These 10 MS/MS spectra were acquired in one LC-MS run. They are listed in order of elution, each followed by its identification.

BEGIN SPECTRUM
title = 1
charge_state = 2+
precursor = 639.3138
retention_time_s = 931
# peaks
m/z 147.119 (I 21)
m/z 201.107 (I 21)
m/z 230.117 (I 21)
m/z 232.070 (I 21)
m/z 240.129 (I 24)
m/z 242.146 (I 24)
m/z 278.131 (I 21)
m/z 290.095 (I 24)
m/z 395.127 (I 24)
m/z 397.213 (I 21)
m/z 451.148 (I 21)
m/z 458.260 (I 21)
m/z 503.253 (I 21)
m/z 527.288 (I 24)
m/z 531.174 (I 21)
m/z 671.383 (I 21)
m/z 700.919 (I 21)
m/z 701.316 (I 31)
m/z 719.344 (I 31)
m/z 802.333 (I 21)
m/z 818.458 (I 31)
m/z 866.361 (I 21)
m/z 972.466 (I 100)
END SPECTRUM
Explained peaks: 503.253 -> y4+ | 719.344 -> y6+ +SE | 866.361 -> y7+ +M[Oxidation] | 242.146 -> b2+ +LQ | 701.316 -> y6-H2O+
Call: LQAVM[Oxidation]SEEQAR (confidence 0.90)
Calculated monoisotopic mass: 1276.6082 Da | Precursor error: +3.8 ppm

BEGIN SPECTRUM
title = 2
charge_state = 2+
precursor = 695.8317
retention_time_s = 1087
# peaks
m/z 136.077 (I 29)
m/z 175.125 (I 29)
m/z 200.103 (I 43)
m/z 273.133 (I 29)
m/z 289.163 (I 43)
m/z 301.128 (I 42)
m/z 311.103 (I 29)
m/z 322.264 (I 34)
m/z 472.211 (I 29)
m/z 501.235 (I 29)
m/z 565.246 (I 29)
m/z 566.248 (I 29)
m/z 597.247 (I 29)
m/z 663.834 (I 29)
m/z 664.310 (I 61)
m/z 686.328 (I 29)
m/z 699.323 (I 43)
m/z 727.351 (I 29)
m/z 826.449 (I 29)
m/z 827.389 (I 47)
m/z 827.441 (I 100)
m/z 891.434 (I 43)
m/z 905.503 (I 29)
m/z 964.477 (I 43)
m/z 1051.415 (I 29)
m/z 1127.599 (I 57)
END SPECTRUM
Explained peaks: 289.163 -> y2+ +NR | 565.246 -> y4+ +M[Oxidation]E | 664.310 -> y5+ +V | 891.434 -> y7+ +NL | 200.103 -> b2+ +AQ | 727.351 -> b6+ | 827.441 -> y7-CH4SO+ | 597.247 -> b5-NH3+ | 663.834 -> parent-CH4SO++ | 136.077 -> Imm-Y
Call: AQYHNLVM[Oxidation]ENR (confidence 0.99)
Calculated monoisotopic mass: 1389.6459 Da | Precursor error: +2.1 ppm

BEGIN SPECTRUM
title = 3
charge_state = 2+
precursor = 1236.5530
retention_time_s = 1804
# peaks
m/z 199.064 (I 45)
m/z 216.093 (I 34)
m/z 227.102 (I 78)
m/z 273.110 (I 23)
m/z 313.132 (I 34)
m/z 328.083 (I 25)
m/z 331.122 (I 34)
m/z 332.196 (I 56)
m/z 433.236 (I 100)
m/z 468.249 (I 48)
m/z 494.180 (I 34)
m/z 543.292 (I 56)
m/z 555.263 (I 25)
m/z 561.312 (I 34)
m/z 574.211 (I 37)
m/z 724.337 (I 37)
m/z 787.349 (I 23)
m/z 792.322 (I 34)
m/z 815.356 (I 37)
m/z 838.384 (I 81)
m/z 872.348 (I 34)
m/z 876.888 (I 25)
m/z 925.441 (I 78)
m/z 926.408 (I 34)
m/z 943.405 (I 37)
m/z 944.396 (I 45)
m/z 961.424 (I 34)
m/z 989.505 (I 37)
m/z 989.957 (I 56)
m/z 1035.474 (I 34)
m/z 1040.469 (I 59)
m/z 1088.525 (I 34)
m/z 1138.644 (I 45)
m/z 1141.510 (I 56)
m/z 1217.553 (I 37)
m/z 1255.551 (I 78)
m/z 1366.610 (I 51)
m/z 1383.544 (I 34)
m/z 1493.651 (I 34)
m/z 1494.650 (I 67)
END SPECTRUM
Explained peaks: 332.196 -> y3+ +GQK | 433.236 -> y4+ +T | 925.441 -> y8+ | 1040.469 -> y9+ +D | 1141.510 -> y10+ +T | 1255.551 -> y11+ +N | 989.957 -> y17++ | 331.122 -> b3+ +NTD | 494.180 -> b4+ +Y | 961.424 -> b8+ | 1217.553 -> b10+ +QQ | 543.292 -> y5-H2O+ | 1366.610 -> y12-NH3+ | 1493.651 -> y13-H2O+ | 1494.650 -> y13-NH3+ | 574.211 -> b5-NH3+ | 815.356 -> b7-H2O+ | 943.405 -> b8-H2O+ | 944.396 -> b8-NH3+ | 227.102 -> int PE
Call: NTDYPELQQQNTDSNYQTGQK (confidence 0.90)
Calculated monoisotopic mass: 2471.0837 Da | Precursor error: +3.1 ppm

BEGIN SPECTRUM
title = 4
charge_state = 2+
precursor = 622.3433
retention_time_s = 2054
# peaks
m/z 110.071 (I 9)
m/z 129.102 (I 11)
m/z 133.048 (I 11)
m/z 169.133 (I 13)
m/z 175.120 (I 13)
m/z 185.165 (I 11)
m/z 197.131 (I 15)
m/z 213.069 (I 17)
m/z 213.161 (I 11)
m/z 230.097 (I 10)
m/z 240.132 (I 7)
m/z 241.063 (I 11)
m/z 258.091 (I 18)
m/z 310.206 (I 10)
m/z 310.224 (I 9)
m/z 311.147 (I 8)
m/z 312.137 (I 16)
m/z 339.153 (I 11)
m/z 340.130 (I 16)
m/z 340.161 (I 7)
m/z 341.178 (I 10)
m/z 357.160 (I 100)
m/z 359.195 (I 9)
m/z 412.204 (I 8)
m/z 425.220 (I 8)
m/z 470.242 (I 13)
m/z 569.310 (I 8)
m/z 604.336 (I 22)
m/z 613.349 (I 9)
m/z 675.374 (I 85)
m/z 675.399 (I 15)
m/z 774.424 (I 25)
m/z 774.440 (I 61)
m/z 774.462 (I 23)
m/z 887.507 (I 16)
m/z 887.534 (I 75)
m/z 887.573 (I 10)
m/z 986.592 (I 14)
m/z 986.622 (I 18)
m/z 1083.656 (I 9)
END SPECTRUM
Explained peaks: 175.120 -> y1+ +R | 604.336 -> y6+ | 675.374 -> y7+ +A | 774.440 -> y8+ +V | 887.534 -> y9+ +L | 986.592 -> y10+ +V | 1083.656 -> y11+ +P | 258.091 -> b2+ +C[Carbamidomethyl]P | 357.160 -> b3+ +V | 470.242 -> b4+ +L | 569.310 -> b5+ +V | 339.153 -> b3-H2O+ | 230.097 -> a2+ | 613.349 -> parent-H2O++ | 185.165 -> int VL-CO | 213.161 -> int VL | 359.195 -> int VATS
Call: C[Carbamidomethyl]PVLVATSVAAR (confidence 0.99)
Calculated monoisotopic mass: 1242.6754 Da | Precursor error: -2.7 ppm

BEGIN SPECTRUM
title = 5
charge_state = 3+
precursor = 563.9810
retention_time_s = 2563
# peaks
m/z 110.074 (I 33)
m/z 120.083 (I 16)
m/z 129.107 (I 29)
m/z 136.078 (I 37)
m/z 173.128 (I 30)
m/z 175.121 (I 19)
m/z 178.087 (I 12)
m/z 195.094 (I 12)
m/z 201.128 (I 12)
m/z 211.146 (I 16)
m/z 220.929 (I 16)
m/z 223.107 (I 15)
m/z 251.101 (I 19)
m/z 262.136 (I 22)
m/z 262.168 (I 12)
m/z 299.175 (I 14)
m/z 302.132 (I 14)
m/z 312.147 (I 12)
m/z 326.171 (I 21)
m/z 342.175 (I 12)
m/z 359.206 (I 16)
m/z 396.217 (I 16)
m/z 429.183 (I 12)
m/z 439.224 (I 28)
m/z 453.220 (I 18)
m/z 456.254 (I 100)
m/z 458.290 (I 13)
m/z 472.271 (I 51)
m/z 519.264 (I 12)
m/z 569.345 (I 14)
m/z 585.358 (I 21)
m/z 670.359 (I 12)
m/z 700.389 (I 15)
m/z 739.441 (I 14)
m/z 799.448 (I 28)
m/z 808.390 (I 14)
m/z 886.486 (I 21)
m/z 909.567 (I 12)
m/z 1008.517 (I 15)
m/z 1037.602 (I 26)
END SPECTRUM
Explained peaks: 175.121 -> y1+ +R | 359.206 -> y3+ +PS | 456.254 -> y4+ +P | 569.345 -> y5+ +L | 739.441 -> y7+ +GL | 909.567 -> y9+ +GL | 1037.602 -> y10+ +Q | 201.128 -> b2+ +TV | 1008.517 -> b10+ | 342.175 -> y3-NH3+ | 439.224 -> y4-NH3+ | 173.128 -> a2+ | 299.175 -> int QGL | 110.074 -> Imm-H
Call: TVDTVHQGLGLLPPSR (confidence 0.99)
Calculated monoisotopic mass: 1688.9210 Da | Precursor error: +0.1 ppm

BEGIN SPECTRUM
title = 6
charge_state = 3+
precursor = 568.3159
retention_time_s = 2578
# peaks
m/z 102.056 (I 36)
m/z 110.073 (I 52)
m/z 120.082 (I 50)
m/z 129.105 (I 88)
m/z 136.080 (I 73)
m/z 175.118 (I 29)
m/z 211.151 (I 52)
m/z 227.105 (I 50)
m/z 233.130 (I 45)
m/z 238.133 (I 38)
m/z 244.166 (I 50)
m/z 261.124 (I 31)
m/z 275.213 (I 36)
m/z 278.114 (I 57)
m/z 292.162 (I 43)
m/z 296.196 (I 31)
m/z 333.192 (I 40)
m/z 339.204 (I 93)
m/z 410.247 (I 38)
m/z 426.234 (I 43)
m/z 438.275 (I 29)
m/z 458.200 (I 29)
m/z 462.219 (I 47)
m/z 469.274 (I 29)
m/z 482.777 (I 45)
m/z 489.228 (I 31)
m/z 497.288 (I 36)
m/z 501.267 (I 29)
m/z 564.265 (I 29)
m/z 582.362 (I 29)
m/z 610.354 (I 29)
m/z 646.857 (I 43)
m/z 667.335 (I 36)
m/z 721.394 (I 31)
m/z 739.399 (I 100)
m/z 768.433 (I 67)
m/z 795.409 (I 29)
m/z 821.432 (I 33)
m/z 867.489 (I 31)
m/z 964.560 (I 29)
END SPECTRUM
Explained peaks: 275.213 -> y2+ +KK | 438.275 -> y3+ +Y | 768.433 -> y7+ | 867.489 -> y8+ +V | 964.560 -> y9+ +P | 482.777 -> y9++ | 426.234 -> b4+ | 610.354 -> b6+ +AI | 739.399 -> b7+ +E | 721.394 -> b7-H2O+ | 582.362 -> a6+ | 339.204 -> int PLQ | 102.056 -> Imm-E
Call: SPLQAIEPVATSAYKK (confidence 0.90)
Calculated monoisotopic mass: 1701.9301 Da | Precursor error: -2.5 ppm

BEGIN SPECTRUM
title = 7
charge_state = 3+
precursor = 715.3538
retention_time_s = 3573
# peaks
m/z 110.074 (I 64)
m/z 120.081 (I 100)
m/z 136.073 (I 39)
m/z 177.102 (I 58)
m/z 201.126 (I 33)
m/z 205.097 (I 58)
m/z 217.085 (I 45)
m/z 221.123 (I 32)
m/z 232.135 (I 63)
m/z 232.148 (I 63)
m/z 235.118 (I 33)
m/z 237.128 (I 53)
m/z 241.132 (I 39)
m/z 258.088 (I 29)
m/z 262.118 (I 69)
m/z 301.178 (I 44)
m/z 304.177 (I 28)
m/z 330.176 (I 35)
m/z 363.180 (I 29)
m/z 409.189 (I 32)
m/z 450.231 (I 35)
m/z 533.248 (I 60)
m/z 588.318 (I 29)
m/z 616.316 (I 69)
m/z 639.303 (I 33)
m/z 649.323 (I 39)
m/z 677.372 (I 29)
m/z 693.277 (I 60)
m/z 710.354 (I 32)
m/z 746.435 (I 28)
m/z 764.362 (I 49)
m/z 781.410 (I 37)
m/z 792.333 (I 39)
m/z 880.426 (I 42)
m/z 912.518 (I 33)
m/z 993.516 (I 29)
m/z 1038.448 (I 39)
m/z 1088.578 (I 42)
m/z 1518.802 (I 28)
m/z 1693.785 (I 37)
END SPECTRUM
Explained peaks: 616.316 -> y7+ | 880.426 -> y9+ +TY | 993.516 -> y10+ +L | 533.248 -> b4+ | 693.277 -> b5+ +C[Carbamidomethyl] | 1038.448 -> b8+ +VM[Oxidation]V | 1088.578 -> y11-H2O+ | 120.081 -> Imm-F | 136.073 -> Imm-Y
Call: NRFDC[Carbamidomethyl]VM[Oxidation]VLLTYGANAGAR (confidence 0.90)
Calculated monoisotopic mass: 2143.0303 Da | Precursor error: +4.3 ppm

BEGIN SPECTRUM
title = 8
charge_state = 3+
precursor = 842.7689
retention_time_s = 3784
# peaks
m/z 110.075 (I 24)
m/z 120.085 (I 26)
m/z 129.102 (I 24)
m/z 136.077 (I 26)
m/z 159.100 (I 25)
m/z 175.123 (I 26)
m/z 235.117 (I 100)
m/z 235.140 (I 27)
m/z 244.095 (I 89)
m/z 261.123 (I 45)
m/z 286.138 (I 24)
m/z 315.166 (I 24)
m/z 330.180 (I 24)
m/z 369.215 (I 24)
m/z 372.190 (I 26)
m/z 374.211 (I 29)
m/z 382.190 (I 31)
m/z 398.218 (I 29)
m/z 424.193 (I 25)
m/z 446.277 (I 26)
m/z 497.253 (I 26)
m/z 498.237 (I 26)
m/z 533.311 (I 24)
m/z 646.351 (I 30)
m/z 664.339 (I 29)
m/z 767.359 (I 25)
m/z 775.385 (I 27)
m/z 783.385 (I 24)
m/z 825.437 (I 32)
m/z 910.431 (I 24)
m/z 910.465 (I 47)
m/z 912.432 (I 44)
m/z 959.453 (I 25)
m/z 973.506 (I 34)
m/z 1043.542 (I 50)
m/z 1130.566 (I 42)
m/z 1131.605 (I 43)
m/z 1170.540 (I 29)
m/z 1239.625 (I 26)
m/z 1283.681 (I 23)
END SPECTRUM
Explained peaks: 446.277 -> y4+ | 825.437 -> y7+ +NHQ | 1043.542 -> y9+ +AF | 1130.566 -> y10+ +S | 244.095 -> b3+ +GDA | 910.431 -> b9+ | 1170.540 -> b11+ +PY | 374.211 -> int PYL | 424.193 -> int HQSA | 497.253 -> int PHYV | 136.077 -> Imm-Y
Call: GDAVAPHYVPYLLSAFNHQSALR (confidence 0.90)
Calculated monoisotopic mass: 2525.2815 Da | Precursor error: +1.3 ppm

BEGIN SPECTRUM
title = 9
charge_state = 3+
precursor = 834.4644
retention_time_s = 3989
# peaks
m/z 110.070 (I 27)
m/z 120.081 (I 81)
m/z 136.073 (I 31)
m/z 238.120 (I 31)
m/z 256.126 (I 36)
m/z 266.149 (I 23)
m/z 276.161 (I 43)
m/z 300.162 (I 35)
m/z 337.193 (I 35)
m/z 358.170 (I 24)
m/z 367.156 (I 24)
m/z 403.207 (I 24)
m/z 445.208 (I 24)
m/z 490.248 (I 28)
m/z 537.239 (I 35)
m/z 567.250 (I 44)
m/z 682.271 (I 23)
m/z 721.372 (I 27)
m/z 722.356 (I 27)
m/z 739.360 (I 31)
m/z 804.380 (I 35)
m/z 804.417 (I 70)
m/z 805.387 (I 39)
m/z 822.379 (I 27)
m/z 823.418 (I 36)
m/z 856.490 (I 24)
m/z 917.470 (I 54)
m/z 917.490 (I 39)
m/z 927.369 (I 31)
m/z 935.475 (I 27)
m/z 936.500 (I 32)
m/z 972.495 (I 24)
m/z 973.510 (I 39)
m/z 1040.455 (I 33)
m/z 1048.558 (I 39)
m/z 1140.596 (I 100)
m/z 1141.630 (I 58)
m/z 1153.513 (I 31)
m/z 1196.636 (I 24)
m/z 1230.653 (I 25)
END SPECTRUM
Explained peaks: 804.417 -> y7+ | 972.495 -> y9+ +PA | 1140.596 -> y11+ +PA | 537.239 -> b5+ | 721.372 -> b7+ +LA | 1048.558 -> b10+ +TLL | 805.387 -> b8-NH3+ | 917.490 -> b9-H2O+ | 256.126 -> int PAS | 266.149 -> int PAP | 110.070 -> Imm-H
Call: HAAQELATLLLSLPAPASVQQQSK (confidence 0.90)
Calculated monoisotopic mass: 2500.3649 Da | Precursor error: +2.6 ppm

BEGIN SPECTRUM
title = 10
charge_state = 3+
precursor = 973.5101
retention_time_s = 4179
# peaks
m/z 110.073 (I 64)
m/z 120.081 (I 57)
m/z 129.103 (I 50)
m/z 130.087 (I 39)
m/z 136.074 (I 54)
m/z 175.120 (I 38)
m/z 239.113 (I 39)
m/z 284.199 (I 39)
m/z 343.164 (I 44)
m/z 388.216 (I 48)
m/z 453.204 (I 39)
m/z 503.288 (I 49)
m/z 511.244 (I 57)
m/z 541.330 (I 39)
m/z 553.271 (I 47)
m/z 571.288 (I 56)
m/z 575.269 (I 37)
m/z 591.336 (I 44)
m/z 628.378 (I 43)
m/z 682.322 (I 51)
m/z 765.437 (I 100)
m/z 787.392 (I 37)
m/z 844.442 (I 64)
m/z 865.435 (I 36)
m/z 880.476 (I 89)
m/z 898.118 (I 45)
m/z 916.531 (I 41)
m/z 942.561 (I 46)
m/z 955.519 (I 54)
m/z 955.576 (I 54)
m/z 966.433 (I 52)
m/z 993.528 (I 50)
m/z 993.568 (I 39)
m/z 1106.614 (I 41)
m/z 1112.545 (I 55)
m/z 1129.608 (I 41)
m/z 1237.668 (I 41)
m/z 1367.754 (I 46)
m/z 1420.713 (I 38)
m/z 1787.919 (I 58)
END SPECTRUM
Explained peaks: 175.120 -> y1+ +R | 628.378 -> y6+ | 765.437 -> y7+ +H | 880.476 -> y8+ +D | 993.528 -> y9+ +I | 1106.614 -> y10+ +I | 1367.754 -> y12+ +FN | 865.435 -> b8+ | 343.164 -> int IND | 110.073 -> Imm-H | 120.081 -> Imm-F
Call: ESPVHTTINDGLSSLFNIIDHSPIGVR (confidence 0.90)
Calculated monoisotopic mass: 2917.4934 Da | Precursor error: +5.2 ppm

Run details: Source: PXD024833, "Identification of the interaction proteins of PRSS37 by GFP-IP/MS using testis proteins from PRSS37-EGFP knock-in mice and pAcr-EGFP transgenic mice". Biological source: Mus musculus. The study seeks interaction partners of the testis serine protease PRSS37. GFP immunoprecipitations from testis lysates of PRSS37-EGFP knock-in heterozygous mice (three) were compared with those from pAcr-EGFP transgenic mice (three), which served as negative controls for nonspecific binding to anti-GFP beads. Testis lysates immunoprecipitated with anti-GFP mAb magnetic beads; SDS elution, TCA precipitation, reduction/alkylation, trypsin digestion; nanoLC C18 90 min gradient on TripleTOF 5600, IDA mode. Sample details: material: testis; genotype: PRSS37-EGFP knock-in heterozygous; extract: anti-GFP immunoprecipitation. The enzyme used for digestion was trypsin. The mass spectrometer used for acquisition was TripleTOF 5600.